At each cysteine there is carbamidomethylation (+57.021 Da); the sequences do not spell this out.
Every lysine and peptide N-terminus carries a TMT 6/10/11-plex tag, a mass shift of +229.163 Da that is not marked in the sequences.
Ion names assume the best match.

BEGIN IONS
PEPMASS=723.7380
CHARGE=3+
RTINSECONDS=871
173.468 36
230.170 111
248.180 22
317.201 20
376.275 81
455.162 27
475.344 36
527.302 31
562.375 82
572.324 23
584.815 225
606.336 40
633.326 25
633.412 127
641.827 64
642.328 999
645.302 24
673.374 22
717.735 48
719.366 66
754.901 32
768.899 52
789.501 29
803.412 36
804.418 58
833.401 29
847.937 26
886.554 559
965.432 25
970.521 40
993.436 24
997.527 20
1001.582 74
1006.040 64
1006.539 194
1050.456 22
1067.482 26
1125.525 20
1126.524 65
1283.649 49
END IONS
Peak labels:
  376.275 y1
  475.344 y2
  562.375 y3
  633.412 y4
  789.501 y6
  886.554 y7
  1001.582 y8
  317.201 b1
  527.302 b5++
  584.815 b6++
  1283.649 b7
  642.328 b7++
  719.366 b9++
  768.899 b10++
  804.418 b11++
  847.937 b12++
  633.326 b7-H2O++
  717.735 precursor-H2O+++
  230.170 whole tag
What it could be:
  SYSKEDDPGVASVK (very high)
Elemental formula: C87[13C]12H160N19[15N]3O31
Error: -0.5 ppm
Matched intensity: 76%
Protein match: Transaldolase (CTHT_0013420, G0S1F6)
Protein's organism: Chaetomium thermophilum
Residues whose order the peaks leave open: Y2-E5

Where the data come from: Organism of origin: Thermochaetoides thermophila. Recorded for this sample: strain: CGMCC 3.17990; material: mycelium; medium: CCM medium; time: 3 days growth; temperature: 30, 50 and 55 °C mixed in one TMT set; fraction: 6. Protease for the digest: trypsin. MS instrument: Q Exactive Plus | fragmentation: HCD.